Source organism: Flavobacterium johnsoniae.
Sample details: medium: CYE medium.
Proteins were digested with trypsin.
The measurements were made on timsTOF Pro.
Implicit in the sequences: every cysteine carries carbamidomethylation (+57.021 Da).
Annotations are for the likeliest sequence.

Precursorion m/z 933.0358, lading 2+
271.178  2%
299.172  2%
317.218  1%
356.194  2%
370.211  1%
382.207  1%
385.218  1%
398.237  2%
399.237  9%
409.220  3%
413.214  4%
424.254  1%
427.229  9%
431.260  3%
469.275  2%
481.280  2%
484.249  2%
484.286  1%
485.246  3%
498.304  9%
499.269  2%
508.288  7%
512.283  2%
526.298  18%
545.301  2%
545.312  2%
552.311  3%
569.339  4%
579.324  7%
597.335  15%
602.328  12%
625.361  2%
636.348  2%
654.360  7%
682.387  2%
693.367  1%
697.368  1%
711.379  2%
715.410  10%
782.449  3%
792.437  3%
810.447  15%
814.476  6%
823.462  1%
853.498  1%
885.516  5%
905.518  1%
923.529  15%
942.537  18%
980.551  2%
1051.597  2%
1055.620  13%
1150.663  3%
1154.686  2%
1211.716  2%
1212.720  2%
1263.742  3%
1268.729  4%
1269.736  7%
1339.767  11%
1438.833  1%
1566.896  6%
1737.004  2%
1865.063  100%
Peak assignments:
- 317.22: y3
- 431.26: y4
- 545.30: y5
- 602.33: y6
- 715.41: y7
- 814.48: y8
- 885.52: y9
- 942.54: y10
- 1055.62: y11
- 1154.69: y12
- 1211.72: y13
- 1268.73: y14
- 1339.77: y15
- 1438.83: y16
- 1566.90: y18
- 1737.00: y20
- 299.17: b4
- 356.19: b5
- 427.23: b6
- 526.30: b7
- 597.34: b8
- 654.36: b9
- 711.38: b10
- 810.45: b11
- 923.53: b12
- 980.55: b13
- 1051.60: b14
- 1150.66: b15
- 1263.74: b16
- 569.34: y12-17^2+
- 409.22: b6-18
- 508.29: b7-18
- 579.32: b8-18
- 636.35: b9-18
- 693.37: b10-18
- 792.44: b11-18
- 905.52: b12-18
- 271.18: a4
- 399.24: a6
- 498.30: a7
- 782.45: a11
- 1865.06: p
- 1212.72: y13 isotope
Peptide: GAGIGAVAGGVIGAVLGNNLGK
Confidence: 0.99
Theoretical neutral mass: 1864.0530 Da
Precursor error: +2.1 ppm
Bond coverage: 17 of 21
Protein match: OmpA/MotB domain protein (Fjoh_0258, A5FNC8)
Observed mass: 1864.057 Da